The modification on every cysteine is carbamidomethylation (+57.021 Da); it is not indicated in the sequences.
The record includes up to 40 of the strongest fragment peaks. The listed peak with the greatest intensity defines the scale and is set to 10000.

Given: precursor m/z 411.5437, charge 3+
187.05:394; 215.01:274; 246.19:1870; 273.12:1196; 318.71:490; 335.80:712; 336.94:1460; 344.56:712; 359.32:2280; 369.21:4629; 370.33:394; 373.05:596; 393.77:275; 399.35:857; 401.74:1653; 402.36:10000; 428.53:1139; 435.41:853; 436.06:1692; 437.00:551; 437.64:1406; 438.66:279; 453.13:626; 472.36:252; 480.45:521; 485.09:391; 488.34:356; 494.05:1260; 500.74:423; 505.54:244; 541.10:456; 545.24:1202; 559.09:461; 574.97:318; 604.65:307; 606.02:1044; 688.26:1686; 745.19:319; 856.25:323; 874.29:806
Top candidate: KVEDSEGEIAR
Conf.: 99%
Alternatives: -
Calculated mass: 1231.6044 Da
Mass error: +3.9 ppm
Share of listed intensity explained: 32%
Bond coverage: 6 of 10
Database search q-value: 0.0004
Protein match: Phosphoenolpyruvate-protein phosphotransferase (C8U37_10192, A0A2T5IR09)
Order not fixed by the main ion series: K1-D4, A10-R11
Ion assignments:
- 246.19: y2
- 273.12: y5 2+
- 344.56: b6 2+
- 359.32: y3
- 437.64: b8 2+
- 472.36: b4
- 488.34: y4
- 494.05: b9 2+ or y9-H2O 2+
- 545.24: y5
- 559.09: b5
- 688.26: b6
- 745.19: b7
- 856.25: b8-H2O
- 874.29: b8

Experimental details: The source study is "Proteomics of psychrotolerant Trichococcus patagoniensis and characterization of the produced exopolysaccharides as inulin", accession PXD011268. The biological material was derived from Trichococcus patagoniensis. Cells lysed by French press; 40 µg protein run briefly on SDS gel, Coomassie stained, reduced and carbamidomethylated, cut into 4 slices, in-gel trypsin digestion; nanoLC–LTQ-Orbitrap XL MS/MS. Experimental condition: strain: DSM 18806T; material: cells; treatment: growth at 0 °C; extract: French press lysate, in-gel tryptic digest; fraction: gel slice b. Digestion protease: trypsin. The spectra were recorded with CID fragmentation. MS2 resolution: low (0.5 m/z tolerance).